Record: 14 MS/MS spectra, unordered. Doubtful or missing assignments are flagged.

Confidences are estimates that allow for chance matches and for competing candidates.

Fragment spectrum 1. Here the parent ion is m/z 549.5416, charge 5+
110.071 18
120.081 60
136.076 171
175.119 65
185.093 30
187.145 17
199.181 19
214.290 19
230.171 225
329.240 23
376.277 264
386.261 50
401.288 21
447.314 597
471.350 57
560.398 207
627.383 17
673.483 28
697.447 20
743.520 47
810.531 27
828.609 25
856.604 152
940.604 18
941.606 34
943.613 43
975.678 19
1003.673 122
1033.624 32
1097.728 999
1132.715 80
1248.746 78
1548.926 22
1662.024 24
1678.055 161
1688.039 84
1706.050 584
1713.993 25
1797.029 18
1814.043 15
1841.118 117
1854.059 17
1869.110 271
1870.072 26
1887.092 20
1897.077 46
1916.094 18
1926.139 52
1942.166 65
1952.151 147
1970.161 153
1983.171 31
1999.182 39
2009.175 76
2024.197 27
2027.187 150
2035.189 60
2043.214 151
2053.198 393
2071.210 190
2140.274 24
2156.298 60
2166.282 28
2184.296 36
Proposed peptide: (tmt)-VGK(tmt)LFEDTK(tmt)YTTLIAK(tmt)
Reliability: confident, 99%
Explained intensity: 69% | Protein's organism: Homo sapiens | Neutral mass: 2742.672 Da | Order not fixed by the main ion series: D7-K9
Peaks accounted for:
| m/z | ion |
|---|---|
| 120.081 | F immonium |
| 136.076 | Y immonium |
| 230.171 | intact tag |
| 329.240 | b(1) |
| 376.277 | y(1) |
| 386.261 | b(2) |
| 447.314 | y(2) |
| 471.350 | internal-K(tmt)L |
| 560.398 | y(3) |
| 673.483 | y(4) |
| 743.520 | b(3) |
| 828.609 | a(4) |
| 856.604 | b(4) |
| 975.678 | a(5) |
| 1003.673 | b(5) |
| 1132.715 | b(6) |
| 1678.055 | a(9) |
| 1688.039 | b(9)-H2O |
| 1706.050 | b(9) |
| 1841.118 | a(10) |
| 1869.110 | b(10) |
| 1870.072 | y(12)-H2O |
| 1942.166 | a(11) |
| 1952.151 | b(11)-H2O |
| 1970.161 | b(11) |
| 1983.171 | y(13)-H2O |
| 2043.214 | a(12) |
| 2053.198 | b(12)-H2O |
| 2071.210 | b(12) |
| 2156.298 | a(13) |
| 2166.282 | b(13)-H2O |
| 2184.296 | b(13) |

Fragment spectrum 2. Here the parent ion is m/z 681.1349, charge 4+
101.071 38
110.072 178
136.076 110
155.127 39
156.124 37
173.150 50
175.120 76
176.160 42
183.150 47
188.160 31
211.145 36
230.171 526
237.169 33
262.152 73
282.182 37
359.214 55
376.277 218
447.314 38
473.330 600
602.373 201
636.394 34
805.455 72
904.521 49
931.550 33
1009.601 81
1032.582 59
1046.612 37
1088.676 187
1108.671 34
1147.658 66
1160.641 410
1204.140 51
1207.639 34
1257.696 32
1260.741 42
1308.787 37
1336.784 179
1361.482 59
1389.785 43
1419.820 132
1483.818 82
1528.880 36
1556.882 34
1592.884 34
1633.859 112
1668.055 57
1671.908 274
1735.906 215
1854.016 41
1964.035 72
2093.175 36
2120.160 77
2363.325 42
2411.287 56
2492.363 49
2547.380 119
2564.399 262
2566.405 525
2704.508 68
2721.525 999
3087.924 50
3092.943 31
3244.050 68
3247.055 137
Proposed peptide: (tmt)-EAMK(tmt)QTIEEDK(tmt)EPEK(tmt)
Reliability: possible, 55%
Not ruled out: (tmt)-EAMK(tmt)QTIEEDK(tmt)EEPK(tmt) - unlikely, 30%
Two adjacent residues could be the other way round.
Neutral mass: 2720.510 Da
Peaks accounted for, taking the likeliest candidate:
| m/z | ion |
|---|---|
| 101.071 | Q immonium |
| 230.171 | intact tag |
| 359.214 | b(1) |
| 376.277 | y(1) |
| 602.373 | y(3) |
| 1046.612 | b(5) |
| 1088.676 | y(5) |
| 1147.658 | b(6) |
| 1260.741 | b(7) |
| 1389.785 | b(8) |
| 1633.859 | b(10) |
| 2120.160 | b(12) |
| 2363.325 | y(14) |
| 2721.525 | precursor |

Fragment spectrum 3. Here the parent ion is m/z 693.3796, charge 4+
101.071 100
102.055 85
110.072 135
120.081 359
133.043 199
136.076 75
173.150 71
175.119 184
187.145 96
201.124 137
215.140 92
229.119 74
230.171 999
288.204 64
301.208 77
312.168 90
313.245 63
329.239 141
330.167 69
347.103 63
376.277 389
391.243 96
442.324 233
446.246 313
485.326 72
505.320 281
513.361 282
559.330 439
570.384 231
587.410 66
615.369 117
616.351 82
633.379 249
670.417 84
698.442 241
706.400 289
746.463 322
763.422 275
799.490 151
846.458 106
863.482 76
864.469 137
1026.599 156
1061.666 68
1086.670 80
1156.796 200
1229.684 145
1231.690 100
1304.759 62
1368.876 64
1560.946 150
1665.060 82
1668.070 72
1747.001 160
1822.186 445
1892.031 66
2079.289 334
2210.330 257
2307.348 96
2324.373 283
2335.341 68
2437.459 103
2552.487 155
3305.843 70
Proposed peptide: (tmt)-SEIFGTC(cam)GEEQK(tmt)TVLQEK(tmt)
Reliability: confident, 99%
Explained intensity: 47% | Protein's organism: Homo sapiens | Neutral mass: 2769.489 Da | Order not fixed by the main ion series: S1-E2, G8-E9, E10-V14
Peaks accounted for:
| m/z | ion |
|---|---|
| 101.071 | Q immonium |
| 102.055 | E immonium |
| 120.081 | F immonium |
| 133.043 | C(cam) immonium |
| 230.171 | intact tag |
| 347.103 | internal-C(cam)GE |
| 376.277 | y(1) |
| 446.246 | b(2) |
| 505.320 | y(2) |
| 559.330 | b(3) |
| 615.369 | y(3)-H2O |
| 616.351 | y(3)-NH3 |
| 633.379 | y(3) |
| 706.400 | b(4) |
| 746.463 | y(4) |
| 763.422 | b(5) |
| 846.458 | b(6)-H2O |
| 864.469 | b(6) |
| 1560.946 | y(9) |
| 1747.001 | y(11) |

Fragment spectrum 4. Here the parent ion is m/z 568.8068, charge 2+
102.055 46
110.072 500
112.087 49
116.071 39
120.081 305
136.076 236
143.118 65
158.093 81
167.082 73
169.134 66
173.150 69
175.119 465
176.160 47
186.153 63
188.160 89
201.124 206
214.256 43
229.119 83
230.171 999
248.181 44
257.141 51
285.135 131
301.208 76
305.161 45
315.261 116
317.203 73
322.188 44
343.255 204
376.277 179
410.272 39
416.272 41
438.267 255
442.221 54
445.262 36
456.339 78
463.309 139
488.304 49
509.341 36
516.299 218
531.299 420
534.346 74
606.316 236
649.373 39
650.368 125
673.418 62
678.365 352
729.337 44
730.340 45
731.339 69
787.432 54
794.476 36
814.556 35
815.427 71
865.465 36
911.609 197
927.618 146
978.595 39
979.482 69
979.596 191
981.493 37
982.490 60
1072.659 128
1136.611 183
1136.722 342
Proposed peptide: (tmt)-SVDFHFR
Reliability: confident, 98%
Explained intensity: 48% | Protein's organism: Homo sapiens | Neutral mass: 1135.599 Da | Order not fixed by the main ion series: none
Peaks accounted for:
| m/z | ion |
|---|---|
| 110.072 | H immonium |
| 112.087 | R-NH3 immonium |
| 120.081 | F immonium |
| 158.093 | y(1)-NH3 |
| 175.119 | y(1) |
| 230.171 | intact tag |
| 305.161 | y(2)-NH3 |
| 317.203 | b(1) |
| 322.188 | y(2) |
| 416.272 | b(2) |
| 442.221 | y(3)-NH3 |
| 531.299 | b(3) |
| 606.316 | y(4) |
| 650.368 | a(4) |
| 678.365 | b(4) |
| 787.432 | a(5) |
| 815.427 | b(5) |
| 1136.611 | precursor |

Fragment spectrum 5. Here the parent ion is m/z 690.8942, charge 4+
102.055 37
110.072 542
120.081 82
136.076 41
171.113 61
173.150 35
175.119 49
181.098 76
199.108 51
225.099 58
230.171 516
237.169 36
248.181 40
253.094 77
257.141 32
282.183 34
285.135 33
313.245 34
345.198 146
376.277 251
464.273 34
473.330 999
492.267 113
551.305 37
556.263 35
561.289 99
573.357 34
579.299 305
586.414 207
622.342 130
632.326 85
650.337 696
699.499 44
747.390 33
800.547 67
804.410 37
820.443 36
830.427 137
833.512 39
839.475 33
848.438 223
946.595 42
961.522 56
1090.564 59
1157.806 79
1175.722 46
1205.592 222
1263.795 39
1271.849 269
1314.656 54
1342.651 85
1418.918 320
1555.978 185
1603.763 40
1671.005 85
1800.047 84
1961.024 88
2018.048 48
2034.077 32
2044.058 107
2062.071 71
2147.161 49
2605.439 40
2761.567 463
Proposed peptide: (tmt)-DFSAPTLEDHFNK(tmt)TILPK(tmt)
Reliability: confident, 99%
Explained intensity: 87% | Protein's organism: Homo sapiens | Neutral mass: 2759.548 Da | Order not fixed by the main ion series: none
Peaks accounted for:
| m/z | ion |
|---|---|
| 102.055 | E immonium |
| 110.072 | H immonium |
| 120.081 | F immonium |
| 171.113 | internal-PT-CO |
| 181.098 | internal-PT-H2O |
| 199.108 | internal-PT |
| 225.099 | internal-DH-CO |
| 230.171 | intact tag |
| 237.169 | y(2) 2+ |
| 253.094 | internal-DH |
| 257.141 | internal-HF-CO |
| 285.135 | internal-HF |
| 345.198 | b(1) |
| 376.277 | y(1) |
| 464.273 | a(2) |
| 473.330 | y(2) |
| 492.267 | b(2) |
| 551.305 | a(3) |
| 556.263 | internal-PTLED |
| 561.289 | b(3)-H2O |
| 573.357 | internal-NK(tmt)T |
| 579.299 | b(3) |
| 586.414 | y(3) |
| 622.342 | a(4) |
| 632.326 | b(4)-H2O |
| 650.337 | b(4) |
| 699.499 | y(4) |
| 747.390 | b(5) |
| 800.547 | y(5) |
| 820.443 | a(6) |
| 830.427 | b(6)-H2O |
| 848.438 | b(6) |
| 961.522 | b(7) |
| 1090.564 | b(8) |
| 1157.806 | y(6) |
| 1205.592 | b(9) |
| 1271.849 | y(7) |
| 1314.656 | a(10) |
| 1342.651 | b(10) |
| 1418.918 | y(8) |
| 1555.978 | y(9) |
| 1603.763 | b(12) |
| 1671.005 | y(10) |
| 1800.047 | y(11) |
| 1961.024 | b(13) |
| 2034.077 | a(14) |
| 2044.058 | b(14)-H2O |
| 2062.071 | b(14) |

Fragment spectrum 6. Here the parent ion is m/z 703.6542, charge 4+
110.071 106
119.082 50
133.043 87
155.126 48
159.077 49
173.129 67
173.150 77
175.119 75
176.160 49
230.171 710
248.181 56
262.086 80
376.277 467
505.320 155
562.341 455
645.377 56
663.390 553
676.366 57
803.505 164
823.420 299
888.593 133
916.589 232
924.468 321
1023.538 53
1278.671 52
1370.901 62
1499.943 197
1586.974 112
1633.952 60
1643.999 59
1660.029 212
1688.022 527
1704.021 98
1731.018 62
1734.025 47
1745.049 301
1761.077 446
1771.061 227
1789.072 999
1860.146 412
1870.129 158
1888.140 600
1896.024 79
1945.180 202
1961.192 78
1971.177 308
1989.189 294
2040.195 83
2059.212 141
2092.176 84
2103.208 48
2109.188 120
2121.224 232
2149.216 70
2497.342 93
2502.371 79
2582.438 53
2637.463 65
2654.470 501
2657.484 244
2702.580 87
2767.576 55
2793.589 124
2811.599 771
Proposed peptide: (tmt)-SEK(tmt)IPK(tmt)ESTTVTC(cam)TGEK(tmt)
Reliability: confident, 99%
Explained intensity: 75% | Protein's organism: Homo sapiens | Neutral mass: 2810.588 Da | Order not fixed by the main ion series: S1-K3, P5-K6
Peaks accounted for:
| m/z | ion |
|---|---|
| 133.043 | C(cam) immonium |
| 159.077 | internal-TG |
| 230.171 | intact tag |
| 262.086 | internal-TC(cam) |
| 376.277 | y(1) |
| 505.320 | y(2) |
| 562.341 | y(3) |
| 645.377 | y(4)-H2O |
| 663.390 | y(4) |
| 803.505 | b(3) |
| 823.420 | y(5) |
| 888.593 | a(4) |
| 916.589 | b(4) |
| 924.468 | y(6) |
| 1023.538 | y(7) |
| 1370.901 | b(6) |
| 1499.943 | b(7) |
| 1586.974 | b(8) |
| 1660.029 | a(9) |
| 1688.022 | b(9) |
| 1761.077 | a(10) |
| 1771.061 | b(10)-H2O |
| 1789.072 | b(10) |
| 1860.146 | a(11) |
| 1870.129 | b(11)-H2O |
| 1888.140 | b(11) |
| 1896.024 | y(13) |
| 1961.192 | a(12) |
| 1971.177 | b(12)-H2O |
| 1989.189 | b(12) |
| 2121.224 | a(13) |
| 2149.216 | b(13) |
| 2811.599 | precursor |

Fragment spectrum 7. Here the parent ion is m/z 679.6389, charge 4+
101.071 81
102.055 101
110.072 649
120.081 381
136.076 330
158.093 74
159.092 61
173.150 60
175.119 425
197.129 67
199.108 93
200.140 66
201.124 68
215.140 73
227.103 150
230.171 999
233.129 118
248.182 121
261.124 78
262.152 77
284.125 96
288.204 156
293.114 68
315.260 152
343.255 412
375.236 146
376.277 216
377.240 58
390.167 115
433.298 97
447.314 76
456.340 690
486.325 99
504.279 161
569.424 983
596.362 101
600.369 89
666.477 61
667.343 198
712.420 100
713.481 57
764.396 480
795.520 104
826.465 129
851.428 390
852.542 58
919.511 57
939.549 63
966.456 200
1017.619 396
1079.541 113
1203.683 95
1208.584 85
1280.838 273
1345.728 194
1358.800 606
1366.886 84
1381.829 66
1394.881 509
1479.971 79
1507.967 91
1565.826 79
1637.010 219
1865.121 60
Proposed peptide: (tmt)-IILPEGAK(tmt)NIEIDSPYEISR
Reliability: confident, 99%
Explained intensity: 69% | Protein's organism: Homo sapiens | Neutral mass: 2714.526 Da | Order not fixed by the main ion series: A7-K8
Peaks accounted for:
| m/z | ion |
|---|---|
| 102.055 | E immonium |
| 136.076 | Y immonium |
| 158.093 | y(1)-NH3 |
| 175.119 | y(1) |
| 199.108 | internal-PE-CO |
| 201.124 | internal-IS |
| 227.103 | internal-PE |
| 230.171 | intact tag |
| 233.129 | internal-PY-CO |
| 261.124 | internal-PY |
| 262.152 | y(2) |
| 284.125 | internal-PEG |
| 293.114 | internal-YE |
| 315.260 | a(1) |
| 343.255 | b(1) |
| 375.236 | y(3) |
| 390.167 | internal-PYE |
| 456.340 | b(2) |
| 486.325 | internal-GAK(tmt) |
| 504.279 | y(4) |
| 569.424 | b(3) |
| 600.369 | internal-GAK(tmt)N |
| 666.477 | b(4) |
| 667.343 | y(5) |
| 712.420 | internal-PEGAK(tmt) |
| 764.396 | y(6) |
| 795.520 | b(5) |
| 826.465 | internal-PEGAK(tmt)N |
| 851.428 | y(7) |
| 852.542 | b(6) |
| 966.456 | y(8) |
| 1079.541 | y(9) |
| 1208.584 | y(10) |
| 1280.838 | b(8) |
| 1366.886 | a(9) |
| 1394.881 | b(9) |
| 1479.971 | a(10) |
| 1507.967 | b(10) |
| 1637.010 | b(11) |
| 1865.121 | b(13) |

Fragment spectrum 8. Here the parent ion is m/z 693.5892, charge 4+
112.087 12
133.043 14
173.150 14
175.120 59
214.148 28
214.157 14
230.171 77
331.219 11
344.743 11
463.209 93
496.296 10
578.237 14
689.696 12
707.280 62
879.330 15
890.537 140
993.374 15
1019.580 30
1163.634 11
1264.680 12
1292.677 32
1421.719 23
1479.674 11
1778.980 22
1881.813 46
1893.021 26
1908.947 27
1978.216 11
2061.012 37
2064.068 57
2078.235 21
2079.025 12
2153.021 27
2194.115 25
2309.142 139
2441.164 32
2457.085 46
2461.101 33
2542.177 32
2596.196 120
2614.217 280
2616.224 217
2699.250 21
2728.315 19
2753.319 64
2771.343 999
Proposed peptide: (tmt)-TK(tmt)SDESGEEK(tmt)NGDEDC(cam)QR
Reliability: confident, 99%
Explained intensity: 63% | Protein's organism: Homo sapiens | Neutral mass: 2770.328 Da | Order not fixed by the main ion series: S3-D4, S6-G7, G12-D13, C16-Q17
Peaks accounted for:
| m/z | ion |
|---|---|
| 112.087 | R-NH3 immonium |
| 133.043 | C(cam) immonium |
| 175.120 | y(1) |
| 230.171 | intact tag |
| 331.219 | b(1) |
| 344.743 | b(2) 2+ |
| 463.209 | y(3) |
| 578.237 | y(4) |
| 707.280 | y(5) |
| 879.330 | y(7) |
| 890.537 | b(4) |
| 993.374 | y(8) |
| 1019.580 | b(5) |
| 1163.634 | b(7) |
| 1264.680 | a(8) |
| 1292.677 | b(8) |
| 1421.719 | b(9) |
| 1479.674 | y(10) |
| 1778.980 | b(10) |
| 1881.813 | y(14) |
| 1893.021 | b(11) |
| 2194.115 | b(14) |
| 2309.142 | b(15) |
| 2771.343 | precursor |

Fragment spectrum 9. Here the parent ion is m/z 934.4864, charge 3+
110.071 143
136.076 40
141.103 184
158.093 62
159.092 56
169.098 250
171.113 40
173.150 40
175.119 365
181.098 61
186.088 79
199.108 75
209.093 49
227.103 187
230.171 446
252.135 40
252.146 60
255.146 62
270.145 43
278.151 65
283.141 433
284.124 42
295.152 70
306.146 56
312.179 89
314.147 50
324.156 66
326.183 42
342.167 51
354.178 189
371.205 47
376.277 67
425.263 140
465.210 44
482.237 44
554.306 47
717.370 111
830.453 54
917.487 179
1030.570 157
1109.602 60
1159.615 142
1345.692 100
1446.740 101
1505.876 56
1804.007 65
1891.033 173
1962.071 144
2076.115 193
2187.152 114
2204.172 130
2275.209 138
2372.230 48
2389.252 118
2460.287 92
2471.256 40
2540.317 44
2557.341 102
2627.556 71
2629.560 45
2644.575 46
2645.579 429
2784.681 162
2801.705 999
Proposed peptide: (ac)-TTPANAQNASK(tmt)TWELSLYELHR
Reliability: confident, 99%
Explained intensity: 69% | Protein's organism: Homo sapiens | Neutral mass: 2800.437 Da | Order not fixed by the main ion series: T1-T2
Peaks accounted for:
| m/z | ion |
|---|---|
| 110.071 | H immonium |
| 136.076 | Y immonium |
| 141.103 | internal-PA-CO |
| 158.093 | y(1)-NH3 |
| 159.092 | W immonium |
| 169.098 | internal-PA |
| 171.113 | internal-TP-CO |
| 175.119 | y(1) |
| 181.098 | internal-TP-H2O |
| 186.088 | internal-AN |
| 199.108 | internal-TP |
| 227.103 | b(2)-H2O |
| 230.171 | intact tag |
| 252.135 | internal-TPA-H2O |
| 270.145 | internal-TPA |
| 283.141 | internal-PAN |
| 295.152 | y(2)-NH3 |
| 312.179 | y(2) |
| 314.147 | internal-NAQ |
| 324.156 | b(3)-H2O |
| 342.167 | b(3) |
| 354.178 | internal-PANA |
| 425.263 | y(3) |
| 482.237 | internal-PANAQ |
| 554.306 | y(4) |
| 717.370 | y(5) |
| 830.453 | y(6) |
| 917.487 | y(7) |
| 1030.570 | y(8) |
| 1159.615 | y(9) |
| 1345.692 | y(10) |
| 1446.740 | y(11) |
| 1804.007 | y(12) |
| 1891.033 | y(13) |
| 1962.071 | y(14) |
| 2076.115 | y(15) |
| 2187.152 | y(16)-NH3 |
| 2204.172 | y(16) |
| 2275.209 | y(17) |
| 2372.230 | y(18)-NH3 |
| 2389.252 | y(18) |
| 2460.287 | y(19) |
| 2540.317 | y(20)-NH3 |
| 2557.341 | y(20) |

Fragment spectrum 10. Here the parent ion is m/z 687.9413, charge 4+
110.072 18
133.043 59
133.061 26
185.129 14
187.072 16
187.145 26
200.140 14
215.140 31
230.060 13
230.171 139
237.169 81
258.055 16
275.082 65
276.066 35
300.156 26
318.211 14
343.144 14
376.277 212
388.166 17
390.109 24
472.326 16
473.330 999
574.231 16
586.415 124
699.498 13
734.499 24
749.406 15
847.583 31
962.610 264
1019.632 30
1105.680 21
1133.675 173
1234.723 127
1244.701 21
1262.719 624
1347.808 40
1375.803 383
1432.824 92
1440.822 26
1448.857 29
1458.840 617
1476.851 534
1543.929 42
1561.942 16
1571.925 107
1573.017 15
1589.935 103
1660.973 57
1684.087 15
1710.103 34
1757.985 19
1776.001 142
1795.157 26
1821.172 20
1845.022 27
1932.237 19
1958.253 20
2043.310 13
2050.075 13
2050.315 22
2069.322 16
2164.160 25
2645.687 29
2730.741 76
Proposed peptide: (tmt)-NLSSISNPVLPPK(tmt)K(tmt)IPK(tmt)
Reliability: unlikely, 30%
Not ruled out: something else - likely, 70%
Neutral mass: 2747.736 Da
Peaks accounted for:
| m/z | ion |
|---|---|
| 230.171 | intact tag |
| 237.169 | y(2) 2+ |
| 376.277 | y(1) |
| 473.330 | y(2) |
| 586.415 | y(3) |
| 699.498 | y(6) 2+ |

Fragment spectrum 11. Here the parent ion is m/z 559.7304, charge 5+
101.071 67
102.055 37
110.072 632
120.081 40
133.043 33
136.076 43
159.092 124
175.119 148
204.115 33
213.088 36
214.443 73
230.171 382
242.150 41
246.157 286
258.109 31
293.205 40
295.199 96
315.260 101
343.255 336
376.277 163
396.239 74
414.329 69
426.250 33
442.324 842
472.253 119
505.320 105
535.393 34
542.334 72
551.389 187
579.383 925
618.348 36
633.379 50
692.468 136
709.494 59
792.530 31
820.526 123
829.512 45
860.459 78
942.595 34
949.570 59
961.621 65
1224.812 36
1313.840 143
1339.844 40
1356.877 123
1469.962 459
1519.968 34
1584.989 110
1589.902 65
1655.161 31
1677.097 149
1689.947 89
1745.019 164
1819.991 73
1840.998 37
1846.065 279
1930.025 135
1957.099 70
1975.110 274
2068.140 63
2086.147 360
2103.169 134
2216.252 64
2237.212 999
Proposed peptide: (tmt)-IVHLQETC(cam)DLGK(tmt)IK(tmt)PEAR
Reliability: confident, 99%
Explained intensity: 69% | Protein's organism: Homo sapiens | Neutral mass: 2793.616 Da | Order not fixed by the main ion series: G11-K12, P15-E16
Peaks accounted for:
| m/z | ion |
|---|---|
| 101.071 | Q immonium |
| 102.055 | E immonium |
| 110.072 | H immonium |
| 133.043 | C(cam) immonium |
| 175.119 | y(1) |
| 230.171 | intact tag |
| 242.150 | internal-LQ |
| 246.157 | y(2) |
| 258.109 | internal-QE |
| 315.260 | a(1) |
| 343.255 | b(1) |
| 414.329 | a(2) |
| 442.324 | b(2) |
| 472.253 | y(4) |
| 551.389 | a(3) |
| 579.383 | b(3) |
| 618.348 | b(12) 3+ |
| 692.468 | b(4) |
| 792.530 | a(5) |
| 820.526 | b(5) |
| 829.512 | y(5) |
| 942.595 | y(6) |
| 949.570 | b(6) |
| 1339.844 | y(8)-NH3 |
| 1356.877 | y(8) |
| 1469.962 | y(9) |
| 1584.989 | y(10) |
| 1745.019 | y(11) |
| 1846.065 | y(12) |
| 1957.099 | y(13)-H2O |
| 1975.110 | y(13) |
| 2086.147 | y(14)-NH3 |
| 2103.169 | y(14) |
| 2216.252 | y(15) |

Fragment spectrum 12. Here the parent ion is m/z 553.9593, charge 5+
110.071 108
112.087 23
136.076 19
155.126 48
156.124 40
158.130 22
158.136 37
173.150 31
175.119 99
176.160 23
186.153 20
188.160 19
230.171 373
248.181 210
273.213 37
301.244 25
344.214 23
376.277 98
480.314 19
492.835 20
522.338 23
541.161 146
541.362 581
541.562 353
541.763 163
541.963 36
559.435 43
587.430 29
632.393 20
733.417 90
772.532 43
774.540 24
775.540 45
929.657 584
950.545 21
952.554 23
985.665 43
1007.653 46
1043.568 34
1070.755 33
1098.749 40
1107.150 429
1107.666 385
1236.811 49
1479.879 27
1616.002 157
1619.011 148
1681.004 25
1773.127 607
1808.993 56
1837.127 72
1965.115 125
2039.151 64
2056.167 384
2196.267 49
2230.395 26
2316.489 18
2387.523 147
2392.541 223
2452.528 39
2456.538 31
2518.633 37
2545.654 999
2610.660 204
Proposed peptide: unidentified
Neutral mass: 2764.760 Da

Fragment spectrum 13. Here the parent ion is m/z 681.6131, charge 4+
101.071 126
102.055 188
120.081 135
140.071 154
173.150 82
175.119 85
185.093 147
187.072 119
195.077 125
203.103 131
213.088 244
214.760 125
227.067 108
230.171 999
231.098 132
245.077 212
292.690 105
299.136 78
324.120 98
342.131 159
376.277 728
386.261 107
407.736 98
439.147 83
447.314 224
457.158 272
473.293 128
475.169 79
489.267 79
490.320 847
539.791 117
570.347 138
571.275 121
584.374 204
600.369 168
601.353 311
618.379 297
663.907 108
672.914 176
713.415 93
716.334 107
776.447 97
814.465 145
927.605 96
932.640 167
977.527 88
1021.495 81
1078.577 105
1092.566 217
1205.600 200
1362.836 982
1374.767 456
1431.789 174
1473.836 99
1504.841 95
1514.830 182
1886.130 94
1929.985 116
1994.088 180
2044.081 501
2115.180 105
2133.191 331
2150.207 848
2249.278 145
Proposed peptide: unknown
Neutral mass: 2722.423 Da

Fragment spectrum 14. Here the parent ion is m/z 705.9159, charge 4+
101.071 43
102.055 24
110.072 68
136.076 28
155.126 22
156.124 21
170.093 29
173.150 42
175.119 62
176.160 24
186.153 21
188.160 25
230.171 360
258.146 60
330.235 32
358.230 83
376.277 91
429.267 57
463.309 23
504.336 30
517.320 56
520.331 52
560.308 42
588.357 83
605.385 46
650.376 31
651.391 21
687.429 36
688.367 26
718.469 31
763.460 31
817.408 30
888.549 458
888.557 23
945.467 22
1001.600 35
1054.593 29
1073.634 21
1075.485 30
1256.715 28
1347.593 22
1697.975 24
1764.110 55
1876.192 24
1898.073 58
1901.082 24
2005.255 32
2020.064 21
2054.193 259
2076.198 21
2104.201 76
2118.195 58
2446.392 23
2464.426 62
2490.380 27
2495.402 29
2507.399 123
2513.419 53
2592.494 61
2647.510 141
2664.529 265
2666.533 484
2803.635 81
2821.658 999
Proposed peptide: (tmt)-QAMQEQLSK(tmt)NK(tmt)ELTQK(tmt)
Reliability: probable, 90%
Explained intensity: 20% | Protein's organism: Homo sapiens | Neutral mass: 2819.634 Da | Order not fixed by the main ion series: L7-E12
Peaks accounted for:
| m/z | ion |
|---|---|
| 101.071 | Q immonium |
| 102.055 | E immonium |
| 230.171 | intact tag |
| 330.235 | a(1) |
| 358.230 | b(1) |
| 376.277 | y(1) |
| 429.267 | b(2) |
| 504.336 | y(2) |
| 560.308 | b(3) |
| 588.357 | y(3)-NH3 |
| 605.385 | y(3) |
| 651.391 | y(7)-NH3 2+ |
| 688.367 | b(4) |
| 718.469 | y(4) |
| 817.408 | b(5) |
| 945.467 | b(6) |
| 1876.192 | y(10) |
| 2446.392 | y(15)-NH3 |

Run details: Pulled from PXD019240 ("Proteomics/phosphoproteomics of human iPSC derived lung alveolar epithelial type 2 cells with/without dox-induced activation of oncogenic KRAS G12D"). Sample species: Homo sapiens. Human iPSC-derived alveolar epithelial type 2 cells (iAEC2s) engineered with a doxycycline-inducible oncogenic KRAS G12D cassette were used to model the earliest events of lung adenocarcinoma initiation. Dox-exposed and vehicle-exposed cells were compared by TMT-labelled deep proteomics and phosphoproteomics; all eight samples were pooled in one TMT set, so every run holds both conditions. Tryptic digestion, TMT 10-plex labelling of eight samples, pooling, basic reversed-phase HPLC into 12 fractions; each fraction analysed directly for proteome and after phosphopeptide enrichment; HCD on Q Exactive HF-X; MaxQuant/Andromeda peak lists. The enzyme used for digestion was trypsin. Acquisition instrument: Q Exactive HF-X. Fragment peaks have been charge-reduced to 1+ wherever their charge could be determined.